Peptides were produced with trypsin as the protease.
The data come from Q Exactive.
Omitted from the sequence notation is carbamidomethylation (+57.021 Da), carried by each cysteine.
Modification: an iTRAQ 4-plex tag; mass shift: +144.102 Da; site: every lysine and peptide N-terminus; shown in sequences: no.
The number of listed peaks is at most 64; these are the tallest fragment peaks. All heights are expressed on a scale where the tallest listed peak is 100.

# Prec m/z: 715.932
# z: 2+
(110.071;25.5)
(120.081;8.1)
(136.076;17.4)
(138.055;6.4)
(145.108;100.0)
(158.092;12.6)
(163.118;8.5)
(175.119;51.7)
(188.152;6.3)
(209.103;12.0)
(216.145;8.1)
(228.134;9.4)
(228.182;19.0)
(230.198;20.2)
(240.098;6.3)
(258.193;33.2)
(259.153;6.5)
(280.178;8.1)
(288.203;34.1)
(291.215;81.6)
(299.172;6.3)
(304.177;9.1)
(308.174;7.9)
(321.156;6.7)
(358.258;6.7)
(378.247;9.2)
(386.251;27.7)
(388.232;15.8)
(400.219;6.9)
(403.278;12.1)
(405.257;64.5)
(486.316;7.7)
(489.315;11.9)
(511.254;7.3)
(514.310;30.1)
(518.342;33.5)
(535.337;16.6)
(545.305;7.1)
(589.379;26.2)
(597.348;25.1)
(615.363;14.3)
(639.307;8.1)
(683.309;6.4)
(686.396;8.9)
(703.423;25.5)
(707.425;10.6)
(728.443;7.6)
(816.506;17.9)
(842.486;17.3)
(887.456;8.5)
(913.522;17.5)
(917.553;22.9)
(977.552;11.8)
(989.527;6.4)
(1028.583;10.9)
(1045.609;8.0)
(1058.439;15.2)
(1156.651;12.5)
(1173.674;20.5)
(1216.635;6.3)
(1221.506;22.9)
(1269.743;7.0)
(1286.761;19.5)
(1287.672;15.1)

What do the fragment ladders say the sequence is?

The precursor's neutral mass is 1429.849 Da, given m/z 715.932 and charge 2+.

The y series goes from the C-terminus, and its starting value is water plus a proton (19.018):
y1 291.215: +272.197 = K(+144.10)
y2 405.257: +114.042 = N
y3 518.342: +113.085 = L/I
y4 589.379: +71.037 = A
y5 703.423: +114.044 = N
y6 816.506: +113.083 = L/I
y7 917.553: +101.047 = T
y8 1045.609: +128.056 = Q
y9 1173.674: +128.065 = Q
Gap between the last y ion and the whole peptide (MH+): 257.18 = L/I with the terminal +144.10

The b ions, taken from the N-terminus, build up from a proton (1.007):
b1 258.193: +257.186 = L/I with the terminal +144.10
b2 386.251: +128.058 = Q
b3 514.310: +128.059 = Q
b4 615.363: +101.053 = T
b5 728.443: +113.080 = L/I
b6 842.486: +114.043 = N
b7 913.522: +71.036 = A
Subtract the last b ion from the whole peptide (MH+, less water): 499.32 = a stretch of undetermined residues

The peptide in the match is LQQTLNALNK, at 1429.850 Da by calculation. These steps cannot tell L from I.

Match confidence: 99%
Peak assignments:
  291.215 y1+ +K
  405.257 y2+ +N
  518.342 y3+ +L
  589.379 y4+ +A
  703.423 y5+ +N
  816.506 y6+ +L
  917.553 y7+ +T
  1045.609 y8+ +Q
  1173.674 y9+ +Q
  258.193 b1+ +L
  386.251 b2+ +Q
  514.310 b3+ +Q
  615.363 b4+ +T
  728.443 b5+ +L
  842.486 b6+ +N
  913.522 b7+ +A
  388.232 y2-NH3+
  686.396 y5-NH3+
  1028.583 y8-NH3+
  1156.651 y9-NH3+
  597.348 b4-H2O+
  230.198 a1+
  358.258 a2+
  486.316 a3+
  707.425 precursor-NH3++
  228.134 int. LN
  299.172 int. LNA
  400.219 int. TLNA
  145.108 whole tag